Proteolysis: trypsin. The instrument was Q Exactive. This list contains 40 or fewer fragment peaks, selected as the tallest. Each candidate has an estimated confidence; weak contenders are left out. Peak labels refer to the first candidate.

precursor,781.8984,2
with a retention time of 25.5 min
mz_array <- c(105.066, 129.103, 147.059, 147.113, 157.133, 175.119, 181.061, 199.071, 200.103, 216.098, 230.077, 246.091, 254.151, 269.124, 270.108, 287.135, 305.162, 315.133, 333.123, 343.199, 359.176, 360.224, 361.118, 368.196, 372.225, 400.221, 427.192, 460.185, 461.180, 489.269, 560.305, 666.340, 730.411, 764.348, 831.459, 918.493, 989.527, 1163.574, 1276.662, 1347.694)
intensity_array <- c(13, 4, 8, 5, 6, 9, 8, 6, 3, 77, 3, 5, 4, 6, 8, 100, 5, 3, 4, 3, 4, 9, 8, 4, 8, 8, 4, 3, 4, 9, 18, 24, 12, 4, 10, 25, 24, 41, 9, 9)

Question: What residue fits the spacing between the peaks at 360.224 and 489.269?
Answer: The gap comes to 129.045. The residue that fits is glutamate (E), residue mass 129.043.

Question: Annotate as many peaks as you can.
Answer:
y1 +K	147.11
y3 +NV	360.22
y4 +E	489.27
y5 +A	560.31
y7 +GI	730.41
y8 +T	831.46
y9 +S	918.49
y10 +A	989.53
y11 +C(+71.04)	1163.57
y12 +I	1276.66
y13 +A	1347.69
b2 +SQ	216.10
b3 +A	287.14
b4 +I	400.22
y1-18	129.10
y3-17	343.20
b2-17	199.07
b3-18	269.12
b3-17	270.11
a4	372.23
int(QA)	200.10
int(C(+71.04)A)	246.09
int(AEN)	315.13
int(C(+71.04)AS)	333.12
int(AIC(+71.04))	359.18

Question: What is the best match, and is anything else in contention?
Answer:
* SQAIC(+71.04)ASTGIAENVK, high